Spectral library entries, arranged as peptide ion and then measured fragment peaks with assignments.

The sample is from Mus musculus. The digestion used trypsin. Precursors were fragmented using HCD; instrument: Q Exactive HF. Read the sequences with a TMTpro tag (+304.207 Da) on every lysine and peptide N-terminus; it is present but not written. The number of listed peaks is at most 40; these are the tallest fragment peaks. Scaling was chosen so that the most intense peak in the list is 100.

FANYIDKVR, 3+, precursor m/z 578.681
112.0876 | 9 R-NH3 immonium
136.0761 | 20 Y immonium
158.0930 | 13 y1-NH3
159.0922 | 25
175.1195 | 77 y1
230.1708 | 13
259.1407 | 13
305.2144 | 11 intact tag
353.7491 | 14 y3^2
424.2892 | 13 a1
452.2840 | 34 b1
462.2473 | 36
523.3210 | 11 b2
546.3583 | 16
565.3685 | 17
637.3654 | 29 b3
694.4124 | 43
706.4926 | 10 y3
786.9496 | 27
787.4493 | 44
789.4545 | 9
790.4567 | 18
800.4292 | 14 b4
926.4877 | 10
982.5012 | 10
983.5087 | 13
993.5187 | 10
994.5165 | 52
998.5267 | 41
999.5295 | 69
1000.5339 | 100
1028.5349 | 14 b6
1282.7485 | 13 y8
1396.7296 | 13
1411.7517 | 26
1413.7559 | 57
1419.7751 | 13
1423.7949 | 9
1425.7903 | 17
1442.7506 | 10
How sure: confident

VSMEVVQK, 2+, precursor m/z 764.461
230.1709 | 37
233.1811 | 13
305.2153 | 46 intact tag
348.1237 | 7 int(SME)
355.2618 | 13
376.2887 | 35 a1
388.2899 | 12
404.2844 | 72 b1
434.2595 | 17
447.1922 | 17 int(SMEV)
451.3215 | 56 y1
491.3172 | 19 b2
547.3461 | 12
562.3549 | 12 y2-NH3
579.3813 | 46 y2
594.3650 | 6 a3
604.3475 | 4 b3-H2O
622.3591 | 20 b3
650.4179 | 7
678.4509 | 46 y3
694.3790 | 4
721.4556 | 5
723.4078 | 14 a4
732.4613 | 12
743.4659 | 4
751.4021 | 100 b4
777.5199 | 19 y4
822.4743 | 13 a5
850.4712 | 78 b5
906.5603 | 6 y5
949.5396 | 53 b6
966.5650 | 6
1077.5991 | 16 b7
1124.6367 | 26 y7
1298.7446 | 5
1366.7734 | 11
1370.7788 | 18
1371.7933 | 24
1373.7921 | 31
1421.0734 | 10
How sure: confident

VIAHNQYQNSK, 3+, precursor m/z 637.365
110.0721 | 92 H immonium
136.0762 | 8 Y immonium
230.1713 | 34
232.1779 | 9
233.1812 | 19
243.1100 | 8 int(NQ)
252.1103 | 10 int(HN)
305.2154 | 37 intact tag
349.2388 | 10
363.2365 | 51 b4^2
388.2903 | 4
403.1629 | 4
404.2840 | 33 b1
406.1737 | 4 int(NQY)
420.2589 | 59 b5^2
424.2895 | 27
428.7721 | 20
451.3215 | 17 y1
452.2847 | 72
470.2904 | 12
475.7747 | 3 b6-NH3^2
484.2880 | 31 b6^2
517.3691 | 43 b2
523.3231 | 22
538.3542 | 28 y2
543.3106 | 10
560.4118 | 4 a3
565.8214 | 9 b7^2
587.4050 | 11
588.4072 | 100 b3
589.3492 | 4
635.3717 | 4 y3-NH3
652.3985 | 32 y3
697.4703 | 9 a4
725.4675 | 13 b4
763.4332 | 16 y4-NH3
780.4578 | 14 y4
839.5108 | 4 b5
943.5193 | 11 y5
1424.1339 | 3
How sure: confident